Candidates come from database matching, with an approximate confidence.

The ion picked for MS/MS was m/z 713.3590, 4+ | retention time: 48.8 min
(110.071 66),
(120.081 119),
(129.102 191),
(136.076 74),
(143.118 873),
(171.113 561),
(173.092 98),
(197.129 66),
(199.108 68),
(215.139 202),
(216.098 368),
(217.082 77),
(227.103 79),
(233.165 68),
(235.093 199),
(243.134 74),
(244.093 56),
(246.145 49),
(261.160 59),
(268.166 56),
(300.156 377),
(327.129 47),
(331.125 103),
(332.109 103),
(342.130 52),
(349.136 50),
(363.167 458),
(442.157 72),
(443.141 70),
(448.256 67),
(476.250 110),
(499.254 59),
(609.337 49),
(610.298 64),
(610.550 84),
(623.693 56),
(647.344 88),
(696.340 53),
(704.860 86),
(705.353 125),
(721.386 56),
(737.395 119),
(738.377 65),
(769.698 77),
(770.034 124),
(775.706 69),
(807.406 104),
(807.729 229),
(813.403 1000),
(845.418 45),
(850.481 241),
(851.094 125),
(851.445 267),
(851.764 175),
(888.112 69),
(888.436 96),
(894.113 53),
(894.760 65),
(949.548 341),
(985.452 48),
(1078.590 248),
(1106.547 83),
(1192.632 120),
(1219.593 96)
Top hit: GLELPEDEEEKKKMEESKAKFENL (fairly confident, 90%)
Elemental formula: C123H200N30O45S; Precursor error: +2.3 ppm; Share of listed intensity explained: 37%; Bonds covered: 6 of 23; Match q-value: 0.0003; Protein match: Heat shock protein HSP 90-beta (HSP90AB1, P08238); Protein positions: 540-563; Protein's organism: Homo sapiens; Measured neutral mass: 2849.407 Da
Peak identities:
(110.071 66) n/a,
(120.081 119) immonium F,
(129.102 191) n/a,
(136.076 74) n/a,
(143.118 873) a2,
(171.113 561) b2,
(173.092 98) n/a,
(197.129 66) n/a,
(199.108 68) n/a,
(215.139 202) n/a,
(216.098 368) n/a,
(217.082 77) n/a,
(227.103 79) n/a,
(233.165 68) n/a,
(235.093 199) n/a,
(243.134 74) n/a,
(244.093 56) n/a,
(246.145 49) y2,
(261.160 59) n/a,
(268.166 56) n/a,
(300.156 377) b3,
(327.129 47) n/a,
(331.125 103) n/a,
(332.109 103) n/a,
(342.130 52) int(PED),
(349.136 50) n/a,
(363.167 458) n/a,
(442.157 72) n/a,
(443.141 70) n/a,
(448.256 67) n/a,
(476.250 110) int(AKFE),
(499.254 59) n/a,
(609.337 49) n/a,
(610.298 64) n/a,
(610.550 84) n/a,
(623.693 56) n/a,
(647.344 88) n/a,
(696.340 53) n/a,
(704.860 86) n/a,
(705.353 125) n/a,
(721.386 56) y6,
(737.395 119) n/a,
(738.377 65) n/a,
(769.698 77) n/a,
(770.034 124) n/a,
(775.706 69) n/a,
(807.406 104) n/a,
(807.729 229) n/a,
(813.403 1000) y20+++,
(845.418 45) n/a,
(850.481 241) n/a,
(851.094 125) y21+++,
(851.445 267) n/a,
(851.764 175) n/a,
(888.112 69) n/a,
(888.436 96) n/a,
(894.113 53) y22+++,
(894.760 65) n/a,
(949.548 341) n/a,
(985.452 48) n/a,
(1078.590 248) n/a,
(1106.547 83) y18++,
(1192.632 120) n/a,
(1219.593 96) y20++

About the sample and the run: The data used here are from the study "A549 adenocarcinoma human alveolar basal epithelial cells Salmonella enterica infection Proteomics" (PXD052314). The study's record names Escherichia coli and Homo sapiens. Sample conditions: strain: A549; material: cells. There was no protease digestion in this experiment. MS/MS on Orbitrap Exploris 480, fragmentation by HCD.